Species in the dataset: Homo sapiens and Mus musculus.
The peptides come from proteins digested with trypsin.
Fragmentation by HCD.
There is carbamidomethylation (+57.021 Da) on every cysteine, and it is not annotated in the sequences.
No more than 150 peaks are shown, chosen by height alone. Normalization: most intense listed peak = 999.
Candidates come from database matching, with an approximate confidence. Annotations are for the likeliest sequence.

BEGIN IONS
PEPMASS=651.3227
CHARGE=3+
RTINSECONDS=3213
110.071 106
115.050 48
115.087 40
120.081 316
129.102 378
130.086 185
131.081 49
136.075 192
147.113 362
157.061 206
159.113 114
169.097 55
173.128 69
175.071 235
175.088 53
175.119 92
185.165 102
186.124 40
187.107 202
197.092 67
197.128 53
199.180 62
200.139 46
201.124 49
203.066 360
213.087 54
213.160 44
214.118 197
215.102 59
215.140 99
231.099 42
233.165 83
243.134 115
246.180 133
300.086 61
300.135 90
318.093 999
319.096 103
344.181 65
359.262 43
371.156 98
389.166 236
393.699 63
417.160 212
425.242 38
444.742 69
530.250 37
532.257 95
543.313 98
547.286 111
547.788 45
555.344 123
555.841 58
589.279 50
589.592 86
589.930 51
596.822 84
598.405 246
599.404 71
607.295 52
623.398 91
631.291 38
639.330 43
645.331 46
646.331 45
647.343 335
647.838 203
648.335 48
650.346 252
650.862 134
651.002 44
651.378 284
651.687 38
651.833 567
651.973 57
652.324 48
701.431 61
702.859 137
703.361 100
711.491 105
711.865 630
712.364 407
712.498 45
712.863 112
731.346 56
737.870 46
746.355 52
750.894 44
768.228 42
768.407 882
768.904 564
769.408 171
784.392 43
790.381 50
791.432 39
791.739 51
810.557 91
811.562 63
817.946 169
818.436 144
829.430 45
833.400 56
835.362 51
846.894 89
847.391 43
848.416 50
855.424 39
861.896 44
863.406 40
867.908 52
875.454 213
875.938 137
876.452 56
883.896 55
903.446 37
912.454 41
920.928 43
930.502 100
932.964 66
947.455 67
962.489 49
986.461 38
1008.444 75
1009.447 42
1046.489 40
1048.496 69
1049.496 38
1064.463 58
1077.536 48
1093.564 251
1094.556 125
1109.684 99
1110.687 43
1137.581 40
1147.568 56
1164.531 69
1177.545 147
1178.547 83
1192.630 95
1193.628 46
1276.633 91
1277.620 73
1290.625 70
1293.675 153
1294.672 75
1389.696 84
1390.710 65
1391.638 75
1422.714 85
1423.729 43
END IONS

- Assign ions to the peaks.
  147.11 = y1 | 246.18 = y2 | 359.26 = y3 | 701.43 = y6 | 930.50 = y8 | 1093.56 = y9 | 547.29 = y9++ | 1192.63 = y10 | 596.82 = y10++ | 1293.68 = y11 | 647.34 = y11++ | 1422.71 = y12 | 711.87 = y12++ | 768.41 = y13++ | 817.95 = y14++ | 875.45 = y15++ | 932.96 = y16++ | 203.07 = b2 | 318.09 = b3 | 417.16 = b4 | 530.25 = b5 | 129.10 = y1-H2O | 130.09 = y1-NH3 | 702.86 = y12-H2O++ | 300.09 = b3-H2O | 175.07 = a2 | 389.17 = a4 | 173.13 = internal TV-CO | 185.17 = internal VI-CO | 187.11 = internal DV-CO | 201.12 = internal TV | 213.09 = internal ET-H2O | 213.16 = internal VI | 215.10 = internal DV | 215.14 = internal IE-CO | 231.10 = internal ET | 243.13 = internal IE | 344.18 = internal IET | 136.08 = imm. Y | 319.10 = b3 isotope | 547.79 = y9++ isotope | 647.84 = y11++ isotope | 648.34 = y11++ 2nd isotope | 703.36 = y12-H2O++ isotope | 712.36 = y12++ isotope | 712.86 = y12++ 2nd isotope | 768.90 = y13++ isotope | 769.41 = y13++ 2nd isotope | 1193.63 = y10 isotope | 1294.67 = y11 isotope | 1423.73 = y12 isotope

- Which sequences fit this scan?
  SDDVIETVYNDRGEIVK
P(correct): 99%

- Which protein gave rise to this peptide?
  Rho guanine nucleotide exchange factor 10 (Arhgef10, Q8C033, Mus musculus), residues 620 to 636.

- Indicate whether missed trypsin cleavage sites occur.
  Missed sites: 1, after R12.

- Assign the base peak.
  Ion b3 is the peak at m/z 318.093: the first 3 residues (SDD), charge 1+.

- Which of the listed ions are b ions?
  b2, b3, b4 and b5.